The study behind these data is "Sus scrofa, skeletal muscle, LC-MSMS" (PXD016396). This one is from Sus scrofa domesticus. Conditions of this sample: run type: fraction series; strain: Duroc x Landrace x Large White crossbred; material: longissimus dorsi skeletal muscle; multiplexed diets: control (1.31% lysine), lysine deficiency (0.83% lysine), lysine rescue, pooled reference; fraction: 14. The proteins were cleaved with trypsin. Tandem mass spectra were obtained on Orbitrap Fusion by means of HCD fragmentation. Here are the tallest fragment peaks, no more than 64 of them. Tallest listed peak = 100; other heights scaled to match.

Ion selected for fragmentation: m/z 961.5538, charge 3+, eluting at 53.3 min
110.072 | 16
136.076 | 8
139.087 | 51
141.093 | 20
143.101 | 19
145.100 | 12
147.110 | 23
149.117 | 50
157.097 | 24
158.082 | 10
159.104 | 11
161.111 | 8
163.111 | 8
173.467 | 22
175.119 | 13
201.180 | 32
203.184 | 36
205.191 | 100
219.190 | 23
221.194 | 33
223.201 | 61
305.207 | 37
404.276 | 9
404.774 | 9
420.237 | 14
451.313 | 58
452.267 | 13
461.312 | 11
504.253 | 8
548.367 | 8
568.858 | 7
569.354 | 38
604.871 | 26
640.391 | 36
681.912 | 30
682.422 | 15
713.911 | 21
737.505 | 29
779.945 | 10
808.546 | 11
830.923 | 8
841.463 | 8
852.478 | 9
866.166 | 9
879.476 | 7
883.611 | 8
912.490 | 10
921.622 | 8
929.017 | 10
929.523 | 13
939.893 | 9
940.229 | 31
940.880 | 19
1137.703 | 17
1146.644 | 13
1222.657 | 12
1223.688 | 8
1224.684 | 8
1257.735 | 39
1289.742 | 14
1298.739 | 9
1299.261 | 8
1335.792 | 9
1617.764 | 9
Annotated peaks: y(1) 451.313, b(5)++ 569.354, b(7)++ 640.391, p-CH4SO+++ 940.229, b(1) 737.505, b(6)++ 604.871, b(8)++ 713.911, b(5) 1137.703, b(3)++ 461.312, b(2) 808.546, b(2)++ 404.774, y(2) 883.611, b(3) 921.622, b(11)++ 879.476
Assignment: [iTRAQ8plex]-K[iTRAQ8plex]AITDAAM[Oxidation]MAEELK[iTRAQ8plex]K[iTRAQ8plex] 90%; alternatively [iTRAQ8plex]-K[iTRAQ8plex]AITDAAMM[Oxidation]AEELK[iTRAQ8plex]K[iTRAQ8plex] 5%
Too few site-determining ions to place the modification firmly.
Elemental formula: C98[13C]28H220N30[15N]4O36S2
Intensity explained: 25%
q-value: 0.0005
Order not fixed by the main ion series: T4-D5, M9-E11, E12-L13